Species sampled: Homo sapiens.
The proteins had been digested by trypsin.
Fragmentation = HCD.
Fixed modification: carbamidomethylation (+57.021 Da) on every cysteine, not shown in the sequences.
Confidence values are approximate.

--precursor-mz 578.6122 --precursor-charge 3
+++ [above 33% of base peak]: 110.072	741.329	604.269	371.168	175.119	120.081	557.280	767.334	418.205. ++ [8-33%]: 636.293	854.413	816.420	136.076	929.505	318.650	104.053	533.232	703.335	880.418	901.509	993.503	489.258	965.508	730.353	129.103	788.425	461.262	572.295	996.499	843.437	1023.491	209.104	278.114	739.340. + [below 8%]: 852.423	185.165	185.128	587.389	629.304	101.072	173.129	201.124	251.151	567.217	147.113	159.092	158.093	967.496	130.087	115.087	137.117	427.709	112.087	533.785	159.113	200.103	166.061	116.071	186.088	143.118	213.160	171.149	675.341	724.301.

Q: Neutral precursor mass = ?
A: The calculation (m/z − 1.00728) × 3 returns 1732.815 Da.

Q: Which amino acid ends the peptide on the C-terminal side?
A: Arginine, written R.

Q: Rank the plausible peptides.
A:
* RNAFM(ox)MLIHADQDR (very strong, 99%)

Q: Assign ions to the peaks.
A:
175.12  y1
418.21  y3
533.23  y4
604.27  y5
741.33  y6
371.17  y6(2+)
854.41  y7
427.71  y7(2+)
967.50  y8
489.26  b4
636.29  b5
318.65  b5(2+)
767.33  b6
880.42  b7
993.50  b8
158.09  y1-NH3
724.30  y6-NH3
572.30  b5-CH4SO
703.34  b6-CH4SO
816.42  b7-CH4SO
929.51  b8-CH4SO
461.26  a4
739.34  a6
852.42  a7
965.51  a8
557.28  precursor-CH4SO(3+)
186.09  int(NA)
209.10  int(HA)
251.15  int(IH)
101.07  immonium Q
104.05  immonium M
110.07  immonium H
112.09  immonium R-NH3
120.08  immonium F